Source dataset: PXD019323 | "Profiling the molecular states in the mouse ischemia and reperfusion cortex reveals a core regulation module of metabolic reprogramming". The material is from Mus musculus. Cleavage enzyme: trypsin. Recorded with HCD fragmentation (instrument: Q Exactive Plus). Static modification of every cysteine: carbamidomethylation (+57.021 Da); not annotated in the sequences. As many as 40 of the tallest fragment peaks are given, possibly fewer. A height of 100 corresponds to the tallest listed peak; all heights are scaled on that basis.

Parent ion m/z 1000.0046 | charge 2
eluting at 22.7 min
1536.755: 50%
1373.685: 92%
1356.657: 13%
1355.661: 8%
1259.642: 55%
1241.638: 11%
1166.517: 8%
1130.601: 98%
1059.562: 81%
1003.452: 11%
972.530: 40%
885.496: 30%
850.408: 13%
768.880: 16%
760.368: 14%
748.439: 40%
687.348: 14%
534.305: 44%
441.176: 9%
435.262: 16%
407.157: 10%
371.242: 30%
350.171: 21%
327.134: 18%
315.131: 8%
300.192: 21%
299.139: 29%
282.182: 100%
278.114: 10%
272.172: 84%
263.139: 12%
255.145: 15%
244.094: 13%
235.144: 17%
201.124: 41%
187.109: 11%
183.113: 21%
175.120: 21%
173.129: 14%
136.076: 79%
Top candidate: ISVYYNEASSHK[+86.0368]YVPR
Estimated confidence: 90%
Formula: C91H135N23O28; Precursor error: +5.0 ppm; Backbone bonds with an ion: 14 of 15; Protein's organism: Mus musculus; Observed mass: 1997.995 Da; Order not fixed by the main ion series: I1-S2
Fragment annotation:
1536.755: 50% <y12>
1373.685: 92% <y11>
1356.657: 13% <y11-NH3>
1355.661: 8% <?>
1259.642: 55% <y10>
1241.638: 11% <y10-H2O>
1166.517: 8% <?>
1130.601: 98% <y9>
1059.562: 81% <y8>
1003.452: 11% <?>
972.530: 40% <y7>
885.496: 30% <y6>
850.408: 13% <y13^2>
768.880: 16% <y12^2>
760.368: 14% <y12-NH3^2>
748.439: 40% <y5>
687.348: 14% <y11^2>
534.305: 44% <y4>
441.176: 9% <YYN internal>
435.262: 16% <?>
407.157: 10% <YNE internal>
371.242: 30% <y3>
350.171: 21% <SVY internal>
327.134: 18% <YY internal>
315.131: 8% <NEA internal>
300.192: 21% <b3>
299.139: 29% <YY-CO internal>
282.182: 100% <b3-H2O>
278.114: 10% <YN internal>
272.172: 84% <y2>
263.139: 12% <VY internal>
255.145: 15% <y2-NH3>
244.094: 13% <NE internal>
235.144: 17% <VY-CO internal>
201.124: 41% <b2>
187.109: 11% <SV internal>
183.113: 21% <b2-H2O>
175.120: 21% <y1>
173.129: 14% <a2>
136.076: 79% <Imm-Y>